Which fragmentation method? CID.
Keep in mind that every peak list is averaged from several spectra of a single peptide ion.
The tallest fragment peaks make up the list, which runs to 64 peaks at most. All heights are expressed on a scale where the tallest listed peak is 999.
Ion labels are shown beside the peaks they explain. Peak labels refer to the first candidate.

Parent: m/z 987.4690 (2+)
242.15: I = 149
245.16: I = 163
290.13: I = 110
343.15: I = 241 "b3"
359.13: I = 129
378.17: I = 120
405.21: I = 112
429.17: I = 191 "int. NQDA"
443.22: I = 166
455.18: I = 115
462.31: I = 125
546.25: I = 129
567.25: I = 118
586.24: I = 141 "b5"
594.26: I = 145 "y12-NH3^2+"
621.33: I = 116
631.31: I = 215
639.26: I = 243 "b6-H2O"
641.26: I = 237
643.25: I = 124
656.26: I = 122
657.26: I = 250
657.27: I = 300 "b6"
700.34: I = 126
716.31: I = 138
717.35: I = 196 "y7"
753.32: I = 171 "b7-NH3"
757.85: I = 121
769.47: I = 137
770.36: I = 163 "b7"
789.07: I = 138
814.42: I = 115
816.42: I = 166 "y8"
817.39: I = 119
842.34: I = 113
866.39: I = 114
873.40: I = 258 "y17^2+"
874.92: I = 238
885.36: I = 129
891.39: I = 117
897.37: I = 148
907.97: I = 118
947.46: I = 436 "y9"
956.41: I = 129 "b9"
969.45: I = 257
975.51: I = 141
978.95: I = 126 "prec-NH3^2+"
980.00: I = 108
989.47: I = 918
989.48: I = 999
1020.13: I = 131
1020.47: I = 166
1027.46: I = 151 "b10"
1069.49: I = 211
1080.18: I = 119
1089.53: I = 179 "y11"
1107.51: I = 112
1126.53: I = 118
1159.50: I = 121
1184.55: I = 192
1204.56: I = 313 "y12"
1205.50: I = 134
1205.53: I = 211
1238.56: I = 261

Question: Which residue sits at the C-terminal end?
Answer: Lysine, K.

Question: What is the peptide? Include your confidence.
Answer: VENQDAIDAAMVGMLGDPK (99%)